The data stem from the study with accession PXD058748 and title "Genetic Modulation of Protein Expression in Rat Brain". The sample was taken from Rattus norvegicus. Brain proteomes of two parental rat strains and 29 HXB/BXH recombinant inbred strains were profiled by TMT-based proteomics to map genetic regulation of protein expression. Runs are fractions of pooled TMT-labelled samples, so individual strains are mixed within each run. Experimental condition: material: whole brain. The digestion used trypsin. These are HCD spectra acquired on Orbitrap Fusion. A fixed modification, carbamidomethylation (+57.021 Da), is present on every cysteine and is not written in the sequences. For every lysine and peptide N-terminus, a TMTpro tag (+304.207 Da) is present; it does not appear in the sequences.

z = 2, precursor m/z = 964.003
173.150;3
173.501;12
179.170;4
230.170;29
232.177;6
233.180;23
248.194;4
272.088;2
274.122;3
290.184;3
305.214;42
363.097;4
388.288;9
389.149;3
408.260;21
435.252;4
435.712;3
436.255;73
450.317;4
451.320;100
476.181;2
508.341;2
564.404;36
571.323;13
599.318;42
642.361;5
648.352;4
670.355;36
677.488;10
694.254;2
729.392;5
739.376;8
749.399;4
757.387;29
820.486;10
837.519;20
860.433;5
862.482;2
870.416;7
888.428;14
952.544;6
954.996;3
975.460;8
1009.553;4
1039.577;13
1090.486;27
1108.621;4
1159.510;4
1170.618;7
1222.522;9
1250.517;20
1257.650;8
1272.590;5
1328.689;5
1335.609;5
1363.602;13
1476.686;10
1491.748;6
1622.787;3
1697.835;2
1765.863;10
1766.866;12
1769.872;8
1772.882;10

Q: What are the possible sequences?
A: MYASMSDCLIK [very high, 99%]

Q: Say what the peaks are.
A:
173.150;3 unassigned
173.501;12 unassigned
179.170;4 unassigned
230.170;29 unassigned
232.177;6 unassigned
233.180;23 unassigned
248.194;4 unassigned
272.088;2 unassigned
274.122;3 int CL
290.184;3 unassigned
305.214;42 whole tag
363.097;4 int SDC
388.288;9 unassigned
389.149;3 int DCL
408.260;21 a1
435.252;4 unassigned
435.712;3 unassigned
436.255;73 b1
450.317;4 unassigned
451.320;100 y1
476.181;2 int SDCL
508.341;2 unassigned
564.404;36 y2
571.323;13 a2
599.318;42 b2
642.361;5 a3
648.352;4 unassigned
670.355;36 b3
677.488;10 y3
694.254;2 unassigned
729.392;5 a4
739.376;8 b4-H2O
749.399;4 unassigned
757.387;29 b4
820.486;10 y4-NH3
837.519;20 y4
860.433;5 a5
862.482;2 unassigned
870.416;7 b5-H2O
888.428;14 b5
952.544;6 y5
954.996;3 precursor-H2O(2+)
975.460;8 b6
1009.553;4 unassigned
1039.577;13 y6
1090.486;27 b7
1108.621;4 unassigned
1159.510;4 unassigned
1170.618;7 y7
1222.522;9 a8
1250.517;20 b8
1257.650;8 y8
1272.590;5 unassigned
1328.689;5 y9
1335.609;5 a9
1363.602;13 b9
1476.686;10 b10
1491.748;6 y10
1622.787;3 unassigned
1697.835;2 unassigned
1765.863;10 unassigned
1766.866;12 unassigned
1769.872;8 unassigned
1772.882;10 unassigned